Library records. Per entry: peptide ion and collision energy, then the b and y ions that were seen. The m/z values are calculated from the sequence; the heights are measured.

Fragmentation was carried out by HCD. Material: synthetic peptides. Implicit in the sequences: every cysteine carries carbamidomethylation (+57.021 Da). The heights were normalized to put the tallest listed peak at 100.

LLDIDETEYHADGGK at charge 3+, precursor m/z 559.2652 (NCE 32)
147.11 14 y(1)
204.13 10 y(2)
227.18 85 b(2)
261.16 71 y(3)
292.64 5 y(6)++
342.20 65 b(3)
374.17 8 y(7)++
376.18 29 y(4)
438.70 4 y(8)++
447.22 55 y(5)
489.22 30 y(9)++
553.74 27 y(10)++
584.28 65 y(6)
611.25 100 y(11)++
667.80 42 y(12)++
708.32 1 b(12)++
725.31 87 y(13)++
747.34 59 y(7)
781.85 22 y(14)++
876.38 38 y(8)
977.43 63 y(9)
1106.47 27 y(10)
1221.50 70 y(11)
1334.59 3 y(12)
1449.61 1 y(13)

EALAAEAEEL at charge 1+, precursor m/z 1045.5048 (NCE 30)
201.09 100 b(2)
314.17 46 b(3)
385.21 71 b(4)
456.25 58 b(5)
585.29 54 b(6)
656.33 50 b(7)

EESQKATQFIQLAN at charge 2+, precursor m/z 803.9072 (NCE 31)
133.06 100 y(1)
204.10 84 y(2)
259.09 32 b(2)
317.18 46 y(3)
445.24 51 y(4)
451.71 19 b(8)++
525.25 78 b(9)++
558.32 11 y(5)
581.79 57 b(10)++
602.28 22 b(5)
645.82 46 b(11)++
673.32 49 b(6)
702.36 35 b(12)++
774.36 35 b(7)
902.42 65 b(8)
1049.49 95 b(9)
1162.57 76 b(10)
1290.63 41 b(11)
1403.72 14 b(12)

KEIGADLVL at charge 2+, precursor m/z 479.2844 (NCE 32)
132.10 56 y(1)
231.17 15 y(2)
258.14 4 b(2)
307.66 1 b(6)++
371.23 9 b(3)
428.25 3 b(4)
499.29 13 b(5)
614.31 79 b(6)
727.40 100 b(7)
826.47 22 b(8)

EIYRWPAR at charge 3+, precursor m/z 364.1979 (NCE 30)
172.11 8 y(3)++
175.12 46 y(1)
246.16 25 y(2)
343.21 100 y(3)
424.73 72 y(6)++
481.27 7 y(7)++
529.29 20 y(4)